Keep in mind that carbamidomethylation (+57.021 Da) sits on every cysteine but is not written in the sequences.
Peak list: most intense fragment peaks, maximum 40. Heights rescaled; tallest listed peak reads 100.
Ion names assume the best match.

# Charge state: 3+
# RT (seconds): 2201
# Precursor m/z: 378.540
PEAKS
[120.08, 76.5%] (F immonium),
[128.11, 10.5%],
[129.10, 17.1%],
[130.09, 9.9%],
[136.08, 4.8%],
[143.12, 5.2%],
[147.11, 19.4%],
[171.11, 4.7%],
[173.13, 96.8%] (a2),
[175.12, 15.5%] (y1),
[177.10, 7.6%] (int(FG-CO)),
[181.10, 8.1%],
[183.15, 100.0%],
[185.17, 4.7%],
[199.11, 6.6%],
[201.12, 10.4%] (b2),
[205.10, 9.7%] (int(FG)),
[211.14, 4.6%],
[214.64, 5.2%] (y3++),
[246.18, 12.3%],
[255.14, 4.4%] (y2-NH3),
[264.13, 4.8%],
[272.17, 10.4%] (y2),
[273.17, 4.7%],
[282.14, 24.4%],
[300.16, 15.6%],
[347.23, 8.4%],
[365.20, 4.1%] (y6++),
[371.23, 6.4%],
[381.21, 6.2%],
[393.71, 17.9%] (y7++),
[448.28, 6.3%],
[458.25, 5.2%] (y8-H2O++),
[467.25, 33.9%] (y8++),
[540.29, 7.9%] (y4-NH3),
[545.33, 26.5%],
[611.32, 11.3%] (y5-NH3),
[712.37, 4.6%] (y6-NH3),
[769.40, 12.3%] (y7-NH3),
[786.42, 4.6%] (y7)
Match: SIFGTAERPR
Confidence in the match: 99%
Calculated mass: 1132.5989 Da
Explained intensity: 52%
Backbone bonds with an ion: 6 of 9
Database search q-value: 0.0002
Source protein: Large ribosomal subunit protein uL18 (rplR, Q73PL6)
Location: 22-31
Organism: Treponema denticola
Neutral mass: 1132.598 Da
Order not shown by the fragments: S1-I2, T5-E7

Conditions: The sample is from Treponema denticola ATCC 35405. Experimental condition: strain: ATCC 35405. The protease used was trypsin. The data come from Q Exactive.